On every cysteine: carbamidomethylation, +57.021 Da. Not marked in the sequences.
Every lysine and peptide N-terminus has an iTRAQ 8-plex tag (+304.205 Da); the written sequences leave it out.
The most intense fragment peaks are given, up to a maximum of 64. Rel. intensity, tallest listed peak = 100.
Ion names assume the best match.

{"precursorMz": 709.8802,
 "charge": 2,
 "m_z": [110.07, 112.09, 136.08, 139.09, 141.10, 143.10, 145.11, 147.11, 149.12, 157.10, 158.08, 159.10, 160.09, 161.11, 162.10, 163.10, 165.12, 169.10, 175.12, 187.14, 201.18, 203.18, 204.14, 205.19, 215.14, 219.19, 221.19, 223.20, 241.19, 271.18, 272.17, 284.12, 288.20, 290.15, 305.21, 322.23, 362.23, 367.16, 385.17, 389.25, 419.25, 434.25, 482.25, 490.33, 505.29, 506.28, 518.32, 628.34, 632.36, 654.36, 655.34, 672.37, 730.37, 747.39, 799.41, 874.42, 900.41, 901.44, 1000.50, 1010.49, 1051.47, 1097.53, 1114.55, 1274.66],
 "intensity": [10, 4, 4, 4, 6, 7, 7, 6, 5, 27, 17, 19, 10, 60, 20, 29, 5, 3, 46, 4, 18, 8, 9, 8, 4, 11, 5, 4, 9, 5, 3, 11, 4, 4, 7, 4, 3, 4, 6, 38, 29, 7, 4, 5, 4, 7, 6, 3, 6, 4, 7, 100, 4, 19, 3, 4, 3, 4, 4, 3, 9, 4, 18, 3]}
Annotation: y1 +R (175.12); y2 +L (288.20); y3 +T (389.25); y6 +PAD (672.37); y8 +ND (901.44); y9 +V (1000.50); b1 +N (419.25); b2 +V (518.32); b3 +N (632.36); b4 +D (747.39); y2-NH3 (271.18); y6-H2O (654.36); y6-NH3 (655.34); b4-NH3 (730.37); b8-NH3 (1114.55); a2 (490.33); int. PA (169.10); int. TL-CO (187.14); int. TL (215.14); int. DPA (284.12); int. PADT (385.17); immonium R-NH3 (112.09); intact tag (305.21)
Best candidate: NVNDPADTLR
Posterior probability: 0.99
Competing matches: none found
Modified residues: only the fixed ones | Molecular formula: C52[13C]7H99N18[15N]O21 | Calculated mass: 1417.7468 Da | Share of listed intensity explained: 47% | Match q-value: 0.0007 | From protein: LRRK2 ARM repeat domain-containing protein (PTTT1_LOCUS50333, A0A8J9SGE6) | Position in protein: 528-537 | Measured neutral mass: 1417.746 Da

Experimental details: Sampled organism(s): Phaeodactylum tricornutum. Sample details: material: cells. Proteolytic enzyme: trypsin. The spectra were recorded on LTQ Orbitrap Velos.